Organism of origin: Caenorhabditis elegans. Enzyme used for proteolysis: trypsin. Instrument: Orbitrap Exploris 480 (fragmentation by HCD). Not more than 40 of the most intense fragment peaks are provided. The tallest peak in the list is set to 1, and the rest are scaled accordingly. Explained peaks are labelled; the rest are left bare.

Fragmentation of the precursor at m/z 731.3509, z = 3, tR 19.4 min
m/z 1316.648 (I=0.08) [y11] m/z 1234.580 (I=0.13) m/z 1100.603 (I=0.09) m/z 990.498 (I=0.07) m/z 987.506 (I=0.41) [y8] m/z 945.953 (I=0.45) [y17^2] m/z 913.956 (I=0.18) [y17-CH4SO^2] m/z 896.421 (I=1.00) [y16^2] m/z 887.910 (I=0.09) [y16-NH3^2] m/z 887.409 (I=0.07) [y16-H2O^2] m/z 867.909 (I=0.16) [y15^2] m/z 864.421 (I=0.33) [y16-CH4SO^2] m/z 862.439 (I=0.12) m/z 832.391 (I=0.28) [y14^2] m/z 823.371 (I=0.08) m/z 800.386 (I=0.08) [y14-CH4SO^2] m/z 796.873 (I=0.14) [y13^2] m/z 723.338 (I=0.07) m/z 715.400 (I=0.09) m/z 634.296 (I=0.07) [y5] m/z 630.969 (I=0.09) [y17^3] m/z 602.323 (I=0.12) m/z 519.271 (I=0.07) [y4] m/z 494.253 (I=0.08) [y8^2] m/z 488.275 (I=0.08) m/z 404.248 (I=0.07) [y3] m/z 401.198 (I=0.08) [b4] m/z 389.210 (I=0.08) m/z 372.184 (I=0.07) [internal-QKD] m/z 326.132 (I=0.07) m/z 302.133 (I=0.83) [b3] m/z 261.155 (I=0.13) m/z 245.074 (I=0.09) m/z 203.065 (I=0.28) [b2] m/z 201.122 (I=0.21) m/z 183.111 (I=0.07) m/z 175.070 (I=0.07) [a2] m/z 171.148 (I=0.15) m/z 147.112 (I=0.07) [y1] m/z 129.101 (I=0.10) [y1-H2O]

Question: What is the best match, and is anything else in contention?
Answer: SDVVGAAM(+15.99)ESELPQKDDKEK
Estimated confidence: 99%